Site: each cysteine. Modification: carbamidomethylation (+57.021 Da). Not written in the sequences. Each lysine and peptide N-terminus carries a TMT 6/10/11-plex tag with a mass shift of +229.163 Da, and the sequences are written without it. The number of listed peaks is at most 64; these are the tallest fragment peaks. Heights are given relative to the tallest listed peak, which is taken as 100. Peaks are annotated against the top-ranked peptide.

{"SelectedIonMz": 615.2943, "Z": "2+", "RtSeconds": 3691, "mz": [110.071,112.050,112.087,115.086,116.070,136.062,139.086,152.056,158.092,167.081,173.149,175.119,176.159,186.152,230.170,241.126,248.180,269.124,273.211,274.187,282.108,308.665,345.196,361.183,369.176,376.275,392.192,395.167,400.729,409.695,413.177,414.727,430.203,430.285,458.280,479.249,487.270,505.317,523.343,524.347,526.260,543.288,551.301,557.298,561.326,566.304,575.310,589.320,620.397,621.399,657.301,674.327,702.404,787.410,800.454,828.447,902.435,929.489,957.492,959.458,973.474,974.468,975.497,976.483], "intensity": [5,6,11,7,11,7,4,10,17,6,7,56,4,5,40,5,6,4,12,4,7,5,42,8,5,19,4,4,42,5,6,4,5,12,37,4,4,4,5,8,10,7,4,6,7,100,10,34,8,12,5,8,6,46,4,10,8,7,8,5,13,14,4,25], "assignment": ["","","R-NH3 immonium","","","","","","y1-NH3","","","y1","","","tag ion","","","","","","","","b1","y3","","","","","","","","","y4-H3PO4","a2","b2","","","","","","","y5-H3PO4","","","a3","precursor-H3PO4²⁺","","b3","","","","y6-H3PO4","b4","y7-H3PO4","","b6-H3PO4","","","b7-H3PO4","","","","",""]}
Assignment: DLMLS[Phospho]GER
Match confidence: 0.99
Molecular formula: C45[13C]4H86N12[15N]O19PS | Bonds covered: 6 of 7 | Source protein: Breast cancer type 1 susceptibility protein (BRCA1, P38398) | Taxon: Homo sapiens | Residues the ladder does not order: G6-E7

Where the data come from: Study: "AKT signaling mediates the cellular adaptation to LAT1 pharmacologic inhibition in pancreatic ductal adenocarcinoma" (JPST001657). Sample: Homo sapiens. Proteolytic enzyme: trypsin. MS used: Q Exactive.